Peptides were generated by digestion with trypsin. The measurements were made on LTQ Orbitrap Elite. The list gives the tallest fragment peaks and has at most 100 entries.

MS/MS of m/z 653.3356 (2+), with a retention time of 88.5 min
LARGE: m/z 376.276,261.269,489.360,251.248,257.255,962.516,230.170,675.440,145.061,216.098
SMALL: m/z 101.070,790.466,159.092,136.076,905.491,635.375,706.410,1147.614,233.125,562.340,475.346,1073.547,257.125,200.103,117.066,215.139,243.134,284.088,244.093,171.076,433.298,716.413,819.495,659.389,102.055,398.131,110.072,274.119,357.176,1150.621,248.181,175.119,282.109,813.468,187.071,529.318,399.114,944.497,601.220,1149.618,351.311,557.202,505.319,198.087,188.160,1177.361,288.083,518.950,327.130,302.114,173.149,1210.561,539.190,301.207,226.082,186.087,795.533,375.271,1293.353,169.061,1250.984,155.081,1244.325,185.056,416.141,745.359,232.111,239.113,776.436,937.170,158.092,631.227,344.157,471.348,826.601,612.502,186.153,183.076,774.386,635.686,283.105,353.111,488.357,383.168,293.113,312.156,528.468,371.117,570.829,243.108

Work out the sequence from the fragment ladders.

Given a precursor m/z of 653.3356 and a charge of 2+, the neutral mass equals 1304.657 Da.

y series, C-terminal end first, starting from the mass of water plus a proton (19.018):
y1 376.276: +357.258 = K(+229.16)
y2 489.360: +113.084 = L/I
y3 675.440: +186.080 = W
y4 790.466: +115.026 = D
y5 905.491: +115.025 = D
y6 962.516: +57.025 = G
From the last y ion up to MH+: 343.15 = a gap (residues unknown)

Start at 1.007 (a proton) and follow the b series from the N-terminus:
b2 145.061: +144.054 = possibly G + S
b3 216.098: +71.037 = A
b4 344.157: +128.059 = Q
b 631.227: +287.070 = a gap (residues unknown)
The whole peptide (MH+ - H2O) lies 656.43 above the last b ion, matching a gap (residues unknown)

So far the sequence reads [144.054]AQGDDWLK(tmt), with masses in place of the unread parts. Read L as L or I.

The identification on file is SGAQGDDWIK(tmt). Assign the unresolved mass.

144.054: SG, 144.053 by calculation
Total: 1304.656 Da calculated, 1304.657 Da from the precursor.

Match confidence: 0.99
Peak identities: 376.276 y1, 489.360 y2, 962.516 y6, 230.170 tag ion, 675.440 y3, 145.061 b2, 216.098 b3, 101.070 imm(Q), 790.466 y4, 159.092 imm(W), 905.491 y5, 1073.547 y7-NH3, 257.125 internal GAQ, 200.103 internal AQ, 117.066 a2, 274.119 internal DW-CO, 944.497 y6-H2O, 198.087 b3-H2O, 288.083 internal GDD, 327.130 b4-NH3, 302.114 internal DW, 186.087 internal QG, 416.141 internal QGDD, 158.092 internal QG-CO, 631.227 b7, 344.157 b4, 471.348 y2-H2O, 383.168 b5-H2O